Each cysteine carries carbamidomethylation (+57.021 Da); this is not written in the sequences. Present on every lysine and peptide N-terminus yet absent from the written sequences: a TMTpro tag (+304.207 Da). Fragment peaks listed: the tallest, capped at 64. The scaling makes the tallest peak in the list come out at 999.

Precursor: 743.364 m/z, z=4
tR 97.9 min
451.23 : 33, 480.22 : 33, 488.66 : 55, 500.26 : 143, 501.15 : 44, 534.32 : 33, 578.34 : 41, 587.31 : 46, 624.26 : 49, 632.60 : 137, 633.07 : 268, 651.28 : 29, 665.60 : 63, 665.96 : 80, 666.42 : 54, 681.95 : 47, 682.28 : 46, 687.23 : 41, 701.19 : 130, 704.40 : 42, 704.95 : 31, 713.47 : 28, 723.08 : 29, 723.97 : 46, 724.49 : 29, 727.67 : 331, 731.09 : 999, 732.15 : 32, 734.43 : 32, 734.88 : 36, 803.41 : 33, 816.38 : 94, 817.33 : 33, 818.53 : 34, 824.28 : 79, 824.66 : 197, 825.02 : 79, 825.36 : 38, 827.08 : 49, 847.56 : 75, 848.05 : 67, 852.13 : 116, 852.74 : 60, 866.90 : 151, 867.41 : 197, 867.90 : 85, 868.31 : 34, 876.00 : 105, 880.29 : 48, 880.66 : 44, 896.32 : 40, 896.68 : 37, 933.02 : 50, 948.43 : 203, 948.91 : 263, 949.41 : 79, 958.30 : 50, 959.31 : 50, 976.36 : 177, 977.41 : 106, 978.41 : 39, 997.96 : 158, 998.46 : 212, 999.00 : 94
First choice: YAEYFLRPM[Oxidation]LQYVCDNSPEVR
Match probability: 0.99
Formula: C127[13C]7H201N31[15N]2O39S2; Share of listed intensity explained: 23%; Protein's organism: Homo sapiens
Assignments: 948.91: b12^2 | 998.46: b13^2 | 867.41: b11^2 | 976.36: y8 | 500.26: y4 | 701.19: y6 | 977.41: y8 iso1 | 816.38: y7 | 587.31: y5 | 501.15: y4 iso1 | 817.33: y7 iso1

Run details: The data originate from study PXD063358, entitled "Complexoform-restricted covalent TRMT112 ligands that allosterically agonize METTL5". Sampled organism(s): Homo sapiens. Sample details: strain: Ramos; material: cells; extract: streptavidin enrichment of probe-labelled proteins (protein-directed ABPP); method: TMT multiplex, MS3, Orbitrap; multiplexed conditions: DMSO or competitors FWG-1A, FWG-1B, FWG-2A, FWG-2B (50 µM, 3 h) followed by alkyne probes FWG-3A, FWG-3B, FWG-4A, FWG-4B (10 µM, 1 h); fraction: 09. Peptides were produced with trypsin as the protease. Fragment ions were generated by CID. The fragment scans are low resolution (about ±0.5 m/z).